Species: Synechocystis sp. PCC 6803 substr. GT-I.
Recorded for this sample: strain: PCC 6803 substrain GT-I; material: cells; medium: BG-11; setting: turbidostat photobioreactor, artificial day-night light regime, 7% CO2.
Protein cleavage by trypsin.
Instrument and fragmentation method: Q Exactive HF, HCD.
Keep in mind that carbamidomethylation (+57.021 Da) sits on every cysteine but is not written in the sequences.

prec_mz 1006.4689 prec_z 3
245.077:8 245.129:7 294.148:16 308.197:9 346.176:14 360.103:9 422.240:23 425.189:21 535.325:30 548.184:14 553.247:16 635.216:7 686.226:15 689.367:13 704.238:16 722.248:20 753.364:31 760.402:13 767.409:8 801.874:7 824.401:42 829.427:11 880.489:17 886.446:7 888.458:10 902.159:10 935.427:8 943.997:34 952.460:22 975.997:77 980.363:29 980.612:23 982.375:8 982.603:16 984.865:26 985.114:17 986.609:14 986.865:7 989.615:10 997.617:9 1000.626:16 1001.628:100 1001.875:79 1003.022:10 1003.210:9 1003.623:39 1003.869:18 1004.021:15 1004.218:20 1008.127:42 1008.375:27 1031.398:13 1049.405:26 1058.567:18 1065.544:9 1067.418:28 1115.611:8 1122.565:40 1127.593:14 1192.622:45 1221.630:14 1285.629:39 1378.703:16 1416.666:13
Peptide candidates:
- STDEDSSPFTPPINLMYGLQASLQMM(ox)K - 0.90
- STDEDSSPFTPPINLMYGLQASLQM(ox)MK - 0.05
Modifications: oxidation on M26; Share of listed intensity explained: 47%; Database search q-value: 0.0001; Species: Synechocystis sp.
Interpreted peaks (top candidate):
245.077:8 [?] 245.129:7 [?] 294.148:16 [y2] 308.197:9 [int(PPI)] 346.176:14 [int(PFT)] 360.103:9 [int(DED)] 422.240:23 [int(PPIN)] 425.189:21 [y3] 535.325:30 [int(PPINL)] 548.184:14 [b5] 553.247:16 [y4] 635.216:7 [b6] 686.226:15 [?] 689.367:13 [y6-CH4SO] 704.238:16 [b7-H2O] 722.248:20 [b7] 753.364:31 [y6] 760.402:13 [y7-CH4SO] 767.409:8 [?] 801.874:7 [?] 824.401:42 [y7] 829.427:11 [?] 880.489:17 [?] 886.446:7 [?] 888.458:10 [y8-CH4SO] 902.159:10 [?] 935.427:8 [y8-NH3] 943.997:34 [y17-CH4SO 2+] 952.460:22 [y8] 975.997:77 [y17 2+] 980.363:29 [?] 980.612:23 [?] 982.375:8 [?] 982.603:16 [?] 984.865:26 [?] 985.114:17 [?] 986.609:14 [?] 986.865:7 [?] 989.615:10 [?] 997.617:9 [?] 1000.626:16 [?] 1001.628:100 [?] 1001.875:79 [?] 1003.022:10 [?] 1003.210:9 [?] 1003.623:39 [?] 1003.869:18 [?] 1004.021:15 [?] 1004.218:20 [?] 1008.127:42 [?] 1008.375:27 [?] 1031.398:13 [?] 1049.405:26 [b10-H2O] 1058.567:18 [y10-CH4SO] 1065.544:9 [y9] 1067.418:28 [b10] 1115.611:8 [?] 1122.565:40 [y10] 1127.593:14 [?] 1192.622:45 [?] 1221.630:14 [y11-CH4SO] 1285.629:39 [y11] 1378.703:16 [?] 1416.666:13 [y12]